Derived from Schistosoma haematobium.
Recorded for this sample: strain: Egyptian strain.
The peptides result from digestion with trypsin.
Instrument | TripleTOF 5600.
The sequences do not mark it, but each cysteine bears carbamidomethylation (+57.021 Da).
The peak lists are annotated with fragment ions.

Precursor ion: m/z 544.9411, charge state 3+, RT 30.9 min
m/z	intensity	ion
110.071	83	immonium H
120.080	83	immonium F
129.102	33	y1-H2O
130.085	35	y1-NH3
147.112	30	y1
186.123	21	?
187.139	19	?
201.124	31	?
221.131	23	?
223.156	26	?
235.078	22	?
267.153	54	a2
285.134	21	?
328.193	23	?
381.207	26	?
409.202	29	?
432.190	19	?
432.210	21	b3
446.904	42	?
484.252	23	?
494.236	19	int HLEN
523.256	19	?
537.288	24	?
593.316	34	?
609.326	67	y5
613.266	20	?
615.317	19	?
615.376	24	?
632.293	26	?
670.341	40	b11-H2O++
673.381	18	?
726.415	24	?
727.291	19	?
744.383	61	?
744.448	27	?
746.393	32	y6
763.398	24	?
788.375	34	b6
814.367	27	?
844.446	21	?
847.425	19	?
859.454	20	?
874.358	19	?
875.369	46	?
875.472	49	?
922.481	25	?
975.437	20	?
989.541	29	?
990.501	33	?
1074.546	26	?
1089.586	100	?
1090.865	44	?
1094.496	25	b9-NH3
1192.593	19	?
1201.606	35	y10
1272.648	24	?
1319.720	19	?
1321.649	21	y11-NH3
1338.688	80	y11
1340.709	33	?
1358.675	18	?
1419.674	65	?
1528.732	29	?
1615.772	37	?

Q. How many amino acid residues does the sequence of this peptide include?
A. Its length is 13 residues.

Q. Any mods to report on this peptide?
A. Modifications to report: none.

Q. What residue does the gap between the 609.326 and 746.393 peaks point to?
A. The gap amounts to 137.067; the matching residue is histidine (H) at residue mass 137.059.

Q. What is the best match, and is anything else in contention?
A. FFHLENVHSFVEK
Confidence in the match: 0.98

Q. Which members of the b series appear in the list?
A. b3 and b6.

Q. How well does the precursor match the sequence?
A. That is an error of -5.0 ppm, since the calculated m/z is 544.9438.